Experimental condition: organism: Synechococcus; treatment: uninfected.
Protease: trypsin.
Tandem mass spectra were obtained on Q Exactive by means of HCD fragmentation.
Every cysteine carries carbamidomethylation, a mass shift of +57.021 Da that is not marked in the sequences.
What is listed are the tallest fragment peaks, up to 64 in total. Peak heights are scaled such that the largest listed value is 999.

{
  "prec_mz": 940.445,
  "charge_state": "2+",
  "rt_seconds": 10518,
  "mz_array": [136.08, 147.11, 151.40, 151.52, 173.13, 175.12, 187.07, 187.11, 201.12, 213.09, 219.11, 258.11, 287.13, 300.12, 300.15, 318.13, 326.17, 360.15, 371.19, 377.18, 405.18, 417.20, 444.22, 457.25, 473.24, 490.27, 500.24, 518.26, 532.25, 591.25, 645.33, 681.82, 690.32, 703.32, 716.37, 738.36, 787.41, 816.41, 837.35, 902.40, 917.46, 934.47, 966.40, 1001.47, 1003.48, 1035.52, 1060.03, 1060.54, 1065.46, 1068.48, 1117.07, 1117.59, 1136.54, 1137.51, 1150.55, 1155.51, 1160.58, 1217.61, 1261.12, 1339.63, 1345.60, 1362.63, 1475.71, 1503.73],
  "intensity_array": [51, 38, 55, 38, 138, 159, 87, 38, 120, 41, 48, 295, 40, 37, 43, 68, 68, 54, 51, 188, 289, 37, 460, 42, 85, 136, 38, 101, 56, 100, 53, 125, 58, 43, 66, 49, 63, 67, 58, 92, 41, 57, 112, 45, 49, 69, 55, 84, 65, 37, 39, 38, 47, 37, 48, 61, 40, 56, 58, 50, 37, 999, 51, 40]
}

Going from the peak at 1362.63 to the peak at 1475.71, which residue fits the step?
For a gap of 113.08, the match is leucine or isoleucine (L/I), with residue mass 113.08.

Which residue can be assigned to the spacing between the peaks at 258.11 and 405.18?
Gap: 147.07 | Match: phenylalanine (F) | Residue mass: 147.07

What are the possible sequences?
#1 GEAFIPDDTFAAINNER 99%

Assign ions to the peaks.
175.12,y1+
187.07,b2+
213.09,internal PD
219.11,internal AF
258.11,b3+
287.13,y2-NH3+
326.17,internal IPD
377.18,a4+
405.18,b4+
473.24,internal FIPD
490.27,a5+
518.26,b5+
532.25,y4+
645.33,y5+
681.82,y12++
716.37,y6+
738.36,y13++
787.41,y7+
934.47,y8+
1035.52,y9+
1150.55,y10+
1345.60,y12-NH3+
1362.63,y12+
1475.71,y13+
Looks chimeric with: TTDVTGQITAFTADDGSAVEM[Oxidation]VM[Oxidation]PGDR (3+, m/z 939.76): b3+ 318.13, b4+ 417.20, y4+ 444.22, y5+ 591.25, y6+ 690.32, b7+ 703.32, b8+ 816.41, y7+ 837.35, b9+ 917.46, y8+ 966.40